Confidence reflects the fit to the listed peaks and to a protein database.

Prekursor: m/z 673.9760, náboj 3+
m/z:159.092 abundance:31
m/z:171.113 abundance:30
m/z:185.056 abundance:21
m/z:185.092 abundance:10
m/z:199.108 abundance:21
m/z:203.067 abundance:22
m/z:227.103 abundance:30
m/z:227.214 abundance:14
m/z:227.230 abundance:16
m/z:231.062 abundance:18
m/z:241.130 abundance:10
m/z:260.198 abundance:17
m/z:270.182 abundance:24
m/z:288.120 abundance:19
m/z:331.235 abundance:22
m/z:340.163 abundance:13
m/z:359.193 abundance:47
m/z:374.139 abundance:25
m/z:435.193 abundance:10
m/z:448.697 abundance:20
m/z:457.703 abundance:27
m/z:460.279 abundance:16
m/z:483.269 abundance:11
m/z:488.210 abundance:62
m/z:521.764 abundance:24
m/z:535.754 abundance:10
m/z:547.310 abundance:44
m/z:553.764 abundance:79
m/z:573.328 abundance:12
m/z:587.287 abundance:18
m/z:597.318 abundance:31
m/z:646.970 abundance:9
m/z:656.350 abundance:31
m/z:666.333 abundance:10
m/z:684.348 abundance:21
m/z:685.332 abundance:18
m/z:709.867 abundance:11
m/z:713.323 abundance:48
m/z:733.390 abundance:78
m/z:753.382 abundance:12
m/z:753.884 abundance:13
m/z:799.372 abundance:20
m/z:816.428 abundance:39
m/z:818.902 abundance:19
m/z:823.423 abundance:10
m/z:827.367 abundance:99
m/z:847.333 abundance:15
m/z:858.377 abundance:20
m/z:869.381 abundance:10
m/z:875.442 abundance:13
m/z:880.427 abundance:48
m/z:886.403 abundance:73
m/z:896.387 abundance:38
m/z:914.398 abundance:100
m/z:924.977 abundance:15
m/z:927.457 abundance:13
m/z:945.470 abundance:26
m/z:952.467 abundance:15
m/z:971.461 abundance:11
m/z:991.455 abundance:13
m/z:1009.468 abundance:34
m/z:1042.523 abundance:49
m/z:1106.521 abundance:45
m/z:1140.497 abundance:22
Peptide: DDTRPGANSPEM[+15.9949]WSEAIK
Match confidence: 99%
PTMs: oxidation on M12
Theoretical neutral mass: 2018.9004 Da
Backbone bonds with an ion: 12 of 17
Annotation:
* 159.09 = W immonium
* 185.09 = int(SP)
* 199.11 = int(PE-CO)
* 203.07 = a2
* 227.10 = int(PE)
* 231.06 = b2
* 260.20 = y2
* 288.12 = int(SEA)
* 331.24 = y3
* 340.16 = int(PGAN)
* 374.14 = int(PEM[+15.9949])
* 448.70 = b9-H2O^2
* 457.70 = b9^2
* 460.28 = y4
* 488.21 = b4
* 521.76 = y9-CH4SO^2
* 547.31 = y5
* 553.76 = y9^2
* 685.33 = a7
* 713.32 = b7
* 733.39 = y6
* 799.37 = a8
* 816.43 = y7-CH4SO
* 827.37 = b8
* 880.43 = y7
* 886.40 = a9
* 896.39 = b9-H2O
* 914.40 = b9
* 945.47 = y8-CH4SO
* 991.46 = y8-H2O
* 1009.47 = y8
* 1042.52 = y9-CH4SO
* 1106.52 = y9
* 1140.50 = b11

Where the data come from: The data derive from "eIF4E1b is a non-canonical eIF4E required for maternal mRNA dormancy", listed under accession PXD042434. Source species: Danio rerio. Proteins were proteolysed with trypsin. Peptide fragmentation: HCD.